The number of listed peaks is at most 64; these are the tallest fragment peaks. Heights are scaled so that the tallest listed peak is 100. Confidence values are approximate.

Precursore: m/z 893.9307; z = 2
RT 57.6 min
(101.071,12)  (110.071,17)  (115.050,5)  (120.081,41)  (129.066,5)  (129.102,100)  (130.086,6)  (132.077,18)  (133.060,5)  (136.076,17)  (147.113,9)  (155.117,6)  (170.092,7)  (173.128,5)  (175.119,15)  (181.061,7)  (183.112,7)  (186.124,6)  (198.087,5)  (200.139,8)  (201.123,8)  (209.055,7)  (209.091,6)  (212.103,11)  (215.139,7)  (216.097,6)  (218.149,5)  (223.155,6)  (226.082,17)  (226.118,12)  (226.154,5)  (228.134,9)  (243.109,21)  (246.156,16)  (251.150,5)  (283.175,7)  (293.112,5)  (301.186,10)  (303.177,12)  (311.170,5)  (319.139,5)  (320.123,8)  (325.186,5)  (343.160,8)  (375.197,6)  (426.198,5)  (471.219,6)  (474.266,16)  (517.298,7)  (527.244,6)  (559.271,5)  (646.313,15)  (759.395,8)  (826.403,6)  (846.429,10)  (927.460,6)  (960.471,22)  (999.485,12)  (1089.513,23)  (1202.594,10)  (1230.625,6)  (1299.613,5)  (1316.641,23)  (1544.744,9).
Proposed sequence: NQN(deam)INLENSLGDVEAR
Probability: 98%
Mods: deamidation on N3
Calculated mass: 1785.8493 Da
Error: -1.4 ppm
Bond coverage: 12 of 15
Order taken from the database: N1-Q2, N3-I4, G11-D12
Matched peaks: y1 (175.119), y2 (246.156), y3 (375.197), y4 (474.266), y6 (646.313), y7 (759.395), y8 (846.429), y9 (960.471), y10 (1089.513), y11 (1202.594), y12 (1316.641), y14 (1544.744), b2 (243.109), b4 (471.219), y12-NH3 (1299.613), b2-NH3 (226.082), internal-N(deam)IN (343.160), immonium Q (101.071)

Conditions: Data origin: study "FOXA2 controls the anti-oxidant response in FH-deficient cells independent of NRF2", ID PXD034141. In terms of species, the sample is from Mus musculus. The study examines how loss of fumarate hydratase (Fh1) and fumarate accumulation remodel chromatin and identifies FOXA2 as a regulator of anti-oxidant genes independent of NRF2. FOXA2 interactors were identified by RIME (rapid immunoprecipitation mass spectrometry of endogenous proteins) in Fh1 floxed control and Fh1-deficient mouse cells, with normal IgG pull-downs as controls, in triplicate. The sample: strain: Fh1fl/fl cell line; material: cells; genotype: wild type (Fh1 floxed); time: 48 hours culture; extract: RIME immunoprecipitation, on-bead tryptic digest. Digest: trypsin. Spectra were acquired by HCD fragmentation; the instrument was Q Exactive HF.